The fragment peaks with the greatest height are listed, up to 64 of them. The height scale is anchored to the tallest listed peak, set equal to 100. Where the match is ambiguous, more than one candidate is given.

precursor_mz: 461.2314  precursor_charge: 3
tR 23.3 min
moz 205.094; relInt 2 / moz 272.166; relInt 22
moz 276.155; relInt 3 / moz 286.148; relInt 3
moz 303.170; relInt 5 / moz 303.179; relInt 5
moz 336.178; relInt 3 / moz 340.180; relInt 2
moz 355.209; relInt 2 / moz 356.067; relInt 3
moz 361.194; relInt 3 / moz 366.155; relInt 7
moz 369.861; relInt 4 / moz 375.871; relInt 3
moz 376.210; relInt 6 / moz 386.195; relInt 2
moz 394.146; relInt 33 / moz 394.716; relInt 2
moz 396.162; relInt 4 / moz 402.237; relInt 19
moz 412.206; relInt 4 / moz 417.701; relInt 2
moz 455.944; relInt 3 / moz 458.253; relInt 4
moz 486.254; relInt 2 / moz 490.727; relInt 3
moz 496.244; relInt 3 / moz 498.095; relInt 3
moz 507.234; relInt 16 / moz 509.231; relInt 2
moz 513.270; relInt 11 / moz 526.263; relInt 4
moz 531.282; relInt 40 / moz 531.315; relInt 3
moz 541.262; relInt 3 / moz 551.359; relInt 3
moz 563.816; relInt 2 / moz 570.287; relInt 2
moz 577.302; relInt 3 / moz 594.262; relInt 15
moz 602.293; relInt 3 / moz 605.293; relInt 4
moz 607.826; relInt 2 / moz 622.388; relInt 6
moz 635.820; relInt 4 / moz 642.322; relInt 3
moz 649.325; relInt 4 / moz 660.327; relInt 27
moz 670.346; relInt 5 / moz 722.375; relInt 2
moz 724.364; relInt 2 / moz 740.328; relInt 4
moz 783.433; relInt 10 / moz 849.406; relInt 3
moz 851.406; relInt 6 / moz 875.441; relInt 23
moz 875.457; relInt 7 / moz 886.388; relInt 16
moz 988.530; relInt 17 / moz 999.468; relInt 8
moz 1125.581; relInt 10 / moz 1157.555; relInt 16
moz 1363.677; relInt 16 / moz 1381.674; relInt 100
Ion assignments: 303.179 y2+ +QR | 531.282 y4+ +EV | 660.327 y5+ +E | 394.716 y6++ +K | 875.457 y7+ +S | 988.530 y8+ +L | 1125.581 y9+ +H | 375.871 y9+++ | 507.234 b4+ | 594.262 b5+ +S | 722.375 b6+ +K | 851.406 b7+ +E | 490.727 b8++ +E | 286.148 y2-NH3+ | 513.270 y4-H2O+ | 642.322 y5-H2O+ | 486.254 y8-NH3++ | 417.701 b7-NH3++ | 366.155 a3+ | 1381.674 precursor+
Putative peptide: C(pyrocam)LHLSKEEVQR [likely, 70%]
Measured neutral mass: 1380.672 Da

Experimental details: The peptides result from digestion with trypsin.